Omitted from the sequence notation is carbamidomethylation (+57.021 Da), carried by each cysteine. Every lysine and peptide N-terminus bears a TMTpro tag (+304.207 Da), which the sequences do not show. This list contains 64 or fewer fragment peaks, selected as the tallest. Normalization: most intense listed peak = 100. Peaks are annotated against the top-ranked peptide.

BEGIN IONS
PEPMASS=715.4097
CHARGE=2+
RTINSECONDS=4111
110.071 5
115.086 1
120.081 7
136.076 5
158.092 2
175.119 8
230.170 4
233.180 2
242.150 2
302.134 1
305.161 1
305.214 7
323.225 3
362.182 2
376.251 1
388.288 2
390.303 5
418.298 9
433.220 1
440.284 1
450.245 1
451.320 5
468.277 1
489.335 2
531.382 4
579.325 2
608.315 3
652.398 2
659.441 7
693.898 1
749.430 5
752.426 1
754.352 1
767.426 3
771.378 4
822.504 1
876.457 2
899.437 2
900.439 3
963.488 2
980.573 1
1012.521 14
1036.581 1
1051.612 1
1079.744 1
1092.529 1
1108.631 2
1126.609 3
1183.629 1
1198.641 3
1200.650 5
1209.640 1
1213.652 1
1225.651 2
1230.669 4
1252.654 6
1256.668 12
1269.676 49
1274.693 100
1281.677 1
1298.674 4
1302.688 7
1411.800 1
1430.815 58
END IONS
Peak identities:
175.119	y1
450.245	y4
608.315	y6
771.378	y7
899.437	y8
1012.521	y9
418.298	b1
531.382	b2
659.441	b3
822.504	b4
980.573	b6
1051.612	b7
1108.631	b8
158.092	y1-NH3
305.161	y2-NH3
362.182	y3-NH3
433.220	y4-NH3
754.352	y7-NH3
390.303	a1
120.081	imm. F
136.076	imm. Y
305.214	tag ion
Best candidate: ILQYGTAGFR (99%)
Mods: only the fixed ones | Formula: C60[13C]7H105N15[15N]2O17 | Precursor mass error: -0.1 ppm | Matched intensity: 22% | Bonds covered: 8 of 9 | Neutral mass: 1428.805 Da | Specificity: one end was not made by the enzyme | Order not shown by the fragments: G5-T6

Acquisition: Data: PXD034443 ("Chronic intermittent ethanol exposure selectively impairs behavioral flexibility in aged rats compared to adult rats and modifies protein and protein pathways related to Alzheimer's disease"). Species of origin: Rattus norvegicus. Experimental condition: material: hippocampus; time: young adult (8 weeks old at start); tmt mix: ethanol gavage and water gavage rats; fraction: 18. The peptides come from proteins digested with trypsin. Data were collected on Q Exactive HF.